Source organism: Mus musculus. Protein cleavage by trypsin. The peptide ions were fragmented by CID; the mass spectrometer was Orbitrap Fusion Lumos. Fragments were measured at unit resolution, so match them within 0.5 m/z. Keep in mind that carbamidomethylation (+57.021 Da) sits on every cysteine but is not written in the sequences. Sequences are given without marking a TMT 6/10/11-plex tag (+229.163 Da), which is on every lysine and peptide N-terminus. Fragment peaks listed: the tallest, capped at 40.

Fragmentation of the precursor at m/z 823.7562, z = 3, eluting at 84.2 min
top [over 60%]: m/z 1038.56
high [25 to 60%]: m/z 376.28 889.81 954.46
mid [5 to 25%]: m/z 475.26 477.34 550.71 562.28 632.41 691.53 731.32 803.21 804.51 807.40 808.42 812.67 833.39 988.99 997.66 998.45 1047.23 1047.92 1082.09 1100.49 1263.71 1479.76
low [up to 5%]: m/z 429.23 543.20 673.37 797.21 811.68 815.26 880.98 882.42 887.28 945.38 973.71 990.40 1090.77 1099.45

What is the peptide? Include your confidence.
GTSGPEENVYSEWLESVK
Confidence: firm

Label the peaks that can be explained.
376.28 (y1), 475.26 (y2 or b3), 550.71 (b9²⁺), 562.28 (y3), 632.41 (b10²⁺), 673.37 (y4-H2O), 691.53 (y4), 731.32 (b12-H2O²⁺), 804.51 (y5), 833.39 (b13²⁺), 880.98 (b14-H2O²⁺), 887.28 (b7), 889.81 (b14²⁺), 945.38 (b15-H2O²⁺), 954.46 (b15²⁺), 988.99 (b16-H2O²⁺ or y15-H2O²⁺), 990.40 (y6), 997.66 (b16²⁺ or y15²⁺), 1038.56 (b17-H2O²⁺), 1100.49 (b9), 1263.71 (b10), 1479.76 (b12)

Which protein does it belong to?
Complement component C6 (C6, E9Q6D8), residues 460 to 477.

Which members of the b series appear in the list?
b7, b9, b10, b12, b13, b14 and b15.